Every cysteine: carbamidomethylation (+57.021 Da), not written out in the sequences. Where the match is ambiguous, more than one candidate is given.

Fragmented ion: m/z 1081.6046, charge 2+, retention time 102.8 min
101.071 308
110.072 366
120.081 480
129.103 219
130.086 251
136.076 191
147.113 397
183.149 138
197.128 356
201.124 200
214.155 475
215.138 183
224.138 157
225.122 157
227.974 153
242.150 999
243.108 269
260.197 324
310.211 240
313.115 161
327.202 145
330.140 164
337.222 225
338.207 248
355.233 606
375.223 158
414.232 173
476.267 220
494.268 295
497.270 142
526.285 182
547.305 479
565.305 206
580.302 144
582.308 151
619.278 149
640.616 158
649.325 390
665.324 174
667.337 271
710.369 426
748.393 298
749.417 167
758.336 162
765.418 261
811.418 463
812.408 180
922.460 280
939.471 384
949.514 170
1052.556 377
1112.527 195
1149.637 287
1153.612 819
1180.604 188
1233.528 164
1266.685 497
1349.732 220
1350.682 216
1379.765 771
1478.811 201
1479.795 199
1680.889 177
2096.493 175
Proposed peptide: QLLQNSVLLTLQTYATDLK - 99%
Mass error: -2.2 ppm
Explained intensity: 63%
Precursor neutral mass: 2161.195 Da
Residues whose order the peaks leave open: Q1-L2, Q4-V7
Peak assignments:
101.071  a1
129.103  y1-H2O
130.086  y1-NH3
136.076  immonium Y
147.113  y1
197.128  internal LT-H2O
214.155  a2
215.138  internal LT
224.138  b2-H2O
225.122  b2-NH3
242.150  b2
243.108  internal QN
260.197  y2
330.140  internal QNS
337.222  b3-H2O
338.207  b3-NH3
355.233  b3
375.223  y3
414.232  internal NSVL
476.267  y4
547.305  y5
580.302  b5-NH3
667.337  b6-NH3
710.369  y6
765.418  b7-H2O
811.418  y7
922.460  y8-NH3
939.471  y8
1052.556  y9
1153.612  y10
1266.685  y11
1379.765  y12

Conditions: Taxon: Homo sapiens. Experimental condition: strain: VCaP; material: prostate cancer cell line. The digesting enzyme was trypsin. Instrument and fragmentation method: Q Exactive Plus, HCD.